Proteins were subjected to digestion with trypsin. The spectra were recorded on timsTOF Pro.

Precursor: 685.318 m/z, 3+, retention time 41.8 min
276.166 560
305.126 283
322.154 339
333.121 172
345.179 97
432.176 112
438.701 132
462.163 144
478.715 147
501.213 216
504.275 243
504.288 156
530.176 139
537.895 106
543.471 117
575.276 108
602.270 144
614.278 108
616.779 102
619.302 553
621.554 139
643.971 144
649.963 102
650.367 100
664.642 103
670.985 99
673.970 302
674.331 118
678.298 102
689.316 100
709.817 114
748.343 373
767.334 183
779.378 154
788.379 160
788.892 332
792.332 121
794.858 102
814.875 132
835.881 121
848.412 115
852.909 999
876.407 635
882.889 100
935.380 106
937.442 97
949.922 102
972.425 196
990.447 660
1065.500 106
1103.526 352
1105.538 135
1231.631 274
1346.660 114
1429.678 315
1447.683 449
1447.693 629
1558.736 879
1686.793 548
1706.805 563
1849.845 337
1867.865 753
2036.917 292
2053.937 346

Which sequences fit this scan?
WYEQTDKINQEDLDTR (0.99)

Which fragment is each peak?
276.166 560 y2
305.126 283 none
322.154 339 a2
333.121 172 none
345.179 97 none
432.176 112 none
438.701 132 y7++
462.163 144 none
478.715 147 none
501.213 216 none
504.275 243 y4
504.288 156 none
530.176 139 none
537.895 106 none
543.471 117 none
575.276 108 none
602.270 144 y5-NH3
614.278 108 none
616.779 102 none
619.302 553 y5
621.554 139 none
643.971 144 none
649.963 102 none
650.367 100 none
664.642 103 none
670.985 99 none
673.970 302 none
674.331 118 none
678.298 102 none
689.316 100 none
709.817 114 b11-NH3++
748.343 373 y6
767.334 183 b12-NH3++
779.378 154 y13-H2O++
788.379 160 y13++
788.892 332 none
792.332 121 none
794.858 102 none
814.875 132 none
835.881 121 none
848.412 115 none
852.909 999 y14++
876.407 635 y7
882.889 100 none
935.380 106 none
937.442 97 none
949.922 102 none
972.425 196 y8-H2O
990.447 660 y8
1065.500 106 none
1103.526 352 y9
1105.538 135 none
1231.631 274 y10
1346.660 114 y11
1429.678 315 y12-H2O
1447.683 449 none
1447.693 629 y12
1558.736 879 y13-NH3
1686.793 548 y14-H2O
1706.805 563 none
1849.845 337 y15-H2O
1867.865 753 y15
2036.917 292 none
2053.937 346 precursor

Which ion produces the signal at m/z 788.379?
m/z 788.379: y13++, the last 13 residues (QTDKINQEDLDTR), charge 2+.

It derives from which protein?
Prenylcysteine oxidase 1 (A0A8C1IRI1, Cyprinus carpio), residues 489 to 504 (not unique: other genes encoding it, 3).